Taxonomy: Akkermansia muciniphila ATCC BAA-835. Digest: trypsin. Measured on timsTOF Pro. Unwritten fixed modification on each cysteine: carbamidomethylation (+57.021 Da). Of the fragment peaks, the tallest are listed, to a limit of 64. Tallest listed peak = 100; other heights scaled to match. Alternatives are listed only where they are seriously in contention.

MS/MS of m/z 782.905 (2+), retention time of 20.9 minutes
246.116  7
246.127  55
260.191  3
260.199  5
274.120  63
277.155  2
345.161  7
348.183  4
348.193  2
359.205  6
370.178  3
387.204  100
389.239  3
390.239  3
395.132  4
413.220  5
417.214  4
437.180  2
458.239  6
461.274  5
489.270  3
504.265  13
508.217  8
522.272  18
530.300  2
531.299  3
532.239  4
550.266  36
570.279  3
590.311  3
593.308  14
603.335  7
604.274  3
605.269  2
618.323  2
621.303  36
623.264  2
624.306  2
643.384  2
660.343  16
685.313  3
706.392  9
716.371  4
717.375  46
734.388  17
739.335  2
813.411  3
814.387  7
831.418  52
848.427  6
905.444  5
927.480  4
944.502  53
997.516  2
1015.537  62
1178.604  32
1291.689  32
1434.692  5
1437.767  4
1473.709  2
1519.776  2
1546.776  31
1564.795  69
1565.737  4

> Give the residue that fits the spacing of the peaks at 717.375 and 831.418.
The difference is 114.043, which corresponds to asparagine (N), residue mass 114.043.

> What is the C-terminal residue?
Lysine (K).

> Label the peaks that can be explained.
260.199 y2
389.239 y3
504.265 y4
603.335 y5
717.375 y7
831.418 y8
944.502 y9
1015.537 y10
1178.604 y11
1291.689 y12
274.120 b2
387.204 b3
550.266 b4
621.303 b5
734.388 b6
848.427 b7
905.444 b8
813.411 y8-H2O
814.387 y8-NH3
927.480 y9-NH3
997.516 y10-H2O
716.371 b6-H2O
246.127 a2
359.205 a3
522.272 a4
593.308 a5
706.392 a6
1564.795 p
277.155 int LY
348.193 int LYA
390.239 int LLY
461.274 int LLYA

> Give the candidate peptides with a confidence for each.
CLLYALNGGVDELK
Reliability: 0.99
Could also be: none

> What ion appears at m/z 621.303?
The ion observed at m/z 621.303 is b5. It represents the first 5 residues (CLLYA), charge 1+.